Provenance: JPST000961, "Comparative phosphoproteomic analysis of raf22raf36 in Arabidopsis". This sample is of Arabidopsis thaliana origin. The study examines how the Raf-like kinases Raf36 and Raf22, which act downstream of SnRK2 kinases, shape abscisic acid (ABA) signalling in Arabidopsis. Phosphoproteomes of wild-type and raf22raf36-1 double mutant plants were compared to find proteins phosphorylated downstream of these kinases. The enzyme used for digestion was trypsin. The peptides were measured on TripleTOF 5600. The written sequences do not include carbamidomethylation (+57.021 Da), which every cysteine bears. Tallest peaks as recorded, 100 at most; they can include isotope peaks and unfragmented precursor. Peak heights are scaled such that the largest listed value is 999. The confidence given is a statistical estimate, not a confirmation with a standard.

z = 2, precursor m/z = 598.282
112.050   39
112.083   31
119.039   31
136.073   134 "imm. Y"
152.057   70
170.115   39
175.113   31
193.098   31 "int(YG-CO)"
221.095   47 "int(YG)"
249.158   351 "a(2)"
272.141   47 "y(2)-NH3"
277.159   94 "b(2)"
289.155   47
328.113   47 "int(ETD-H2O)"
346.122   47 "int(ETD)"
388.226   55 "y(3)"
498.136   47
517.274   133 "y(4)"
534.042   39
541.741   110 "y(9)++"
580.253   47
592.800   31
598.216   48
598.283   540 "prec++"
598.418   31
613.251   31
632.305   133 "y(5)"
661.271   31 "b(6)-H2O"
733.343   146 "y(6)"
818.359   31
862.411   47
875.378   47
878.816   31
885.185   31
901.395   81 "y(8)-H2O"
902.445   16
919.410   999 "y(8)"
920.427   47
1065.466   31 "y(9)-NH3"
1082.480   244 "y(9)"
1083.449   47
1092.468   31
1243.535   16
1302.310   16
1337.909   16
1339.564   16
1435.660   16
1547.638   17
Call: IYGETDEVNR [99%]
Formula: C50H78N14O20
Calculated monoisotopic mass: 1194.5517 Da
Explained intensity: 77%
Cleavages seen: 6 of 9
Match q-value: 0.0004
Species: Arabidopsis thaliana
Measured neutral mass: 1194.549 Da
Residues the ladder does not order: G3-E4, V8-R10